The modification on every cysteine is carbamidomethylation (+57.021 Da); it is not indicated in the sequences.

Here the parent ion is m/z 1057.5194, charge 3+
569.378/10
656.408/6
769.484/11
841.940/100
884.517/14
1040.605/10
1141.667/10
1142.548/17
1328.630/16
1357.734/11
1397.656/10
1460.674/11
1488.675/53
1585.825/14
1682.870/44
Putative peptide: FSRPLTGGYYWCPPMSETGVDLSPLLRA
Confidence in the match: fairly high
Other candidates: n/a
Calculated monoisotopic mass: 3169.5365 Da; Error: -0.0 ppm; Bonds covered: 11 of 27; Protein: Dyp-type peroxidase family protein (PP_3248, Q88HV5); Protein's organism: Pseudomonas putida; Precursor neutral mass: 3169.536 Da; Order not shown by the fragments: F1-Y10, P14-M15, S16-E17, G19-V20, P24-A28
Assigned peaks: 569.378 y5+ | 656.408 y6+ +S | 769.484 y7+ +L | 884.517 y8+ +D | 1040.605 y10+ +GV | 1141.667 y11+ +T | 1357.734 y13+ +SE | 1585.825 y15+ +PM | 1682.870 y16+ +P | 841.940 y16++ | 1142.548 b10+ | 1328.630 b11+ +W | 1488.675 b12+ +C | 1397.656 b25-H2O++ | 1460.674 a12+

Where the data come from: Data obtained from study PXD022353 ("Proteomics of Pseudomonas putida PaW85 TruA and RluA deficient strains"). Species of origin: Pseudomonas putida KT2440. Recorded for this sample: strain: PaW85 (KT2440 isogenic); material: whole cells; genotype: truA deletion; medium: M9 glucose + casamino acids; time: mid-log phase. Protease: trypsin. The data come from LTQ Orbitrap XL.